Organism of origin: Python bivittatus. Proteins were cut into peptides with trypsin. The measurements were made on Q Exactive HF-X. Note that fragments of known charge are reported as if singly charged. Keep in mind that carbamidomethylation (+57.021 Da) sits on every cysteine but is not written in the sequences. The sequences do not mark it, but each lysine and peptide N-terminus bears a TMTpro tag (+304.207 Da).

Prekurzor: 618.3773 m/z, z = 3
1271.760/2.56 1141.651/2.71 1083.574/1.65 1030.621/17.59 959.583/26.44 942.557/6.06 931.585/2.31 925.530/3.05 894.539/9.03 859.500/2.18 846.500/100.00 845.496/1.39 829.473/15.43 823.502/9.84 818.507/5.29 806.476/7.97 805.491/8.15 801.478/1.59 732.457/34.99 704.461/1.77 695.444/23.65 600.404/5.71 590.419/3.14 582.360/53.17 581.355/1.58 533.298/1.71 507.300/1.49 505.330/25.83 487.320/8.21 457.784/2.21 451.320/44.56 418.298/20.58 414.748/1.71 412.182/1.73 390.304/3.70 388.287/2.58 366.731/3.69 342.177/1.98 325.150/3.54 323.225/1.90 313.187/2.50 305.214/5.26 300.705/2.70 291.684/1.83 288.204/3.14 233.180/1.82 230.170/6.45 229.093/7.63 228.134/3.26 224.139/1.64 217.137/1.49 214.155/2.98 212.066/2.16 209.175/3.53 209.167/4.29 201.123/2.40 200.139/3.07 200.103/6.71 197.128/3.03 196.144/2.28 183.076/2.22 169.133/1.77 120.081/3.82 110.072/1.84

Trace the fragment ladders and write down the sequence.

For the precursor at m/z 618.3773 in charge state 3+, the neutral mass is 1852.110 Da.

y series read C-terminus first; origin at water plus a proton (19.018):
y1 451.320: +432.302 = K(+304.21)
y2 582.360: +131.040 = M
y3 695.444: +113.084 = L/I
y4 823.502: +128.058 = Q
y5 894.539: +71.037 = A
Subtract the last y ion from the whole peptide (MH+): 958.58 = an open gap

b fragments, read from the N-terminus, starting with one proton (1.007):
b1 418.298: +417.291 = L/I with the terminal +304.21
b2 505.330: +87.032 = S
b4 732.457: +227.127 = maybe A + R, or L/I + N, or Q + V; order not shown
b5 846.500: +114.043 = N
b6 959.583: +113.083 = L/I
b7 1030.621: +71.038 = A
b9 1271.760: +241.139 = maybe L/I + Q; order not shown
Delta (MH+ - H2O - last b): 563.35 = maybe K(+304.21) + M; order not shown

The steps fix LS<gap 227.127>NLAQLMK, where a mass stands for residues that they leave open. Leu and Ile weigh the same, so both are written L.

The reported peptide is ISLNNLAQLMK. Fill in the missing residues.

227.127: LN, 227.127 by calculation
The whole peptide comes to 1852.110 Da, against 1852.110 measured.

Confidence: very high, 99%
Ions assigned:
846.500,b5
582.360,y2
451.320,y1
732.457,b4
959.583,b6
505.330,b2
695.444,y3
418.298,b1
1030.621,b7
829.473,b5-NH3
823.502,y4
894.539,y5
487.320,b2-H2O
805.491,y4-H2O
806.476,y4-NH3
229.093,internal NN
200.103,internal AQ
942.557,b6-NH3
600.404,b3-H2O
818.507,a5
305.214,intact tag
390.304,a1
228.134,internal LN
590.419,a3
200.139,internal LN-CO
1141.651,b8-NH3
1271.760,b9
313.187,internal LAQ
201.123,internal SL
931.585,a6
342.177,internal LNN
291.684,y2(2+)
704.461,a4